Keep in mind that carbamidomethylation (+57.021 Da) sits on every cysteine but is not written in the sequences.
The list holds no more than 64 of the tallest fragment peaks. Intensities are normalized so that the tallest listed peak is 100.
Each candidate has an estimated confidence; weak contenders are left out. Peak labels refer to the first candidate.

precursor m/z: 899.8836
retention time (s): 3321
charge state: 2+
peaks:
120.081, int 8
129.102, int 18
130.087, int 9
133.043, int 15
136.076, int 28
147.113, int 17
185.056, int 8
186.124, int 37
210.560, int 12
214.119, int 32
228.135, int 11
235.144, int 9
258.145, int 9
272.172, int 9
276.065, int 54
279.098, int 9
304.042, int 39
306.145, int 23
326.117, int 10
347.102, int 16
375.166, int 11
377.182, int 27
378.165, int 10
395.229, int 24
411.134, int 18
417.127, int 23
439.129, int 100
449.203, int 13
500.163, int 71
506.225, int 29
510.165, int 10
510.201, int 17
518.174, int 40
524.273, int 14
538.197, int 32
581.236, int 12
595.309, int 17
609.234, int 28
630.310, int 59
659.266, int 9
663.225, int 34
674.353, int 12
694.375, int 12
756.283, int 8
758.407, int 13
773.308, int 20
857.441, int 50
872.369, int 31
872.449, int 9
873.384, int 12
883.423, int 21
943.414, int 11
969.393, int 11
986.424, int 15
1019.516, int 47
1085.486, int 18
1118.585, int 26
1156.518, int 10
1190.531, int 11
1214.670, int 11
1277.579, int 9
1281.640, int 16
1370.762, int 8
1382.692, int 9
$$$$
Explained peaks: 1190.531 y11, 276.065 b2, 439.129 b3, 538.197 b4, 609.234 b5, 133.043 a1, 411.134 a3, 510.201 a4, 581.236 a5, 375.166 internal PYN, 377.182 internal YNV, 378.165 internal DYV, 449.203 internal DYVA, 659.266 internal PDEGPY, 136.076 immonium Y
Possible sequences:
1. CDYVAPDEGPYNVNVS [low]
Observed mass: 1797.753 Da

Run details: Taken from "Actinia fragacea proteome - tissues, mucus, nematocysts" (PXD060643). Source species: Actinia fragacea. Conditions of this sample: extract: SDT buffer protein extract, trypsin digest. Enzymatic digestion was performed using trypsin. Precursors were fragmented using HCD; instrument: Q Exactive HF.